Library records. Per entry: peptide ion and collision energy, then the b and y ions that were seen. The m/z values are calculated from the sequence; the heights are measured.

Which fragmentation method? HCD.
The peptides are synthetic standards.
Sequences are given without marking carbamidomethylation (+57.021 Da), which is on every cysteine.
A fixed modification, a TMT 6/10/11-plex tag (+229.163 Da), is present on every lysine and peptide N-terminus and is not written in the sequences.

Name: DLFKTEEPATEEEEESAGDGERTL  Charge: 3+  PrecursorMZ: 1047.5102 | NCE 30
233.150 20 y2
345.197 260 b1
389.251 130 y3
458.281 90 b2
481.807 130 b4^2
532.331 100 b5^2
575.315 849 y5
596.853 480 b6^2
605.350 70 b3
661.374 999 b7^2
690.342 30 y6
709.900 180 b8^2
745.419 270 b9^2
747.363 110 y7
795.943 130 b10^2
818.400 80 y8
860.464 170 b11^2
905.432 170 y9
910.395 40 y17^2
924.985 180 b12^2
962.608 30 b4
989.507 160 b13^2
1034.475 100 y10
1054.028 130 b14^2
1063.655 10 b5
1118.549 90 b15^2
1162.065 30 b16^2
1163.517 80 y11
1192.698 40 b6
1197.584 20 b17^2
1268.590 20 y21^2
1283.608 110 b19^2
1292.560 60 y12
1321.740 80 b7
1342.125 30 y22^2
1376.640 20 b21^2
1398.667 50 y23^2
1421.603 60 y13
1489.830 10 b9
1550.645 30 y14
1651.693 40 y15
1722.730 10 y16
1819.783 80 y17

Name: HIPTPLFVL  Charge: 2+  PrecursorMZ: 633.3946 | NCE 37
132.102 30 y1
231.170 150 y2
339.710 250 b4^2
367.229 420 b1
388.237 140 b5^2
444.779 390 b6^2
480.313 999 b2
518.313 30 b7^2
678.414 569 b4
888.550 250 b6
1035.619 80 b7

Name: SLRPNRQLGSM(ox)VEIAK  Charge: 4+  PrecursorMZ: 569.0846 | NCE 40
224.160 20 y2^2
280.702 10 y3^2
293.697 70 b3^2
317.202 20 b1
318.533 20 b6^3
361.219 20 b7^3
376.276 490 y1
399.245 10 b5^2
417.921 20 b9^3
430.286 30 b2
446.932 130 b10^3
447.313 999 y2
468.275 10 y6^2
477.296 50 b6^2
495.943 90 b11^3
528.966 20 b12^3
541.325 240 b7^2
560.397 450 y3
563.317 40 y13^3
571.980 100 b13^3
586.387 30 b3
597.867 10 b8^2
609.675 10 b14^3
626.378 40 b9^2
633.354 20 b15^3
669.894 80 b10^2
689.440 270 y4
743.411 40 b11^2
788.508 70 y5
844.472 30 y13^2
857.467 40 b13^2
949.528 20 b15^2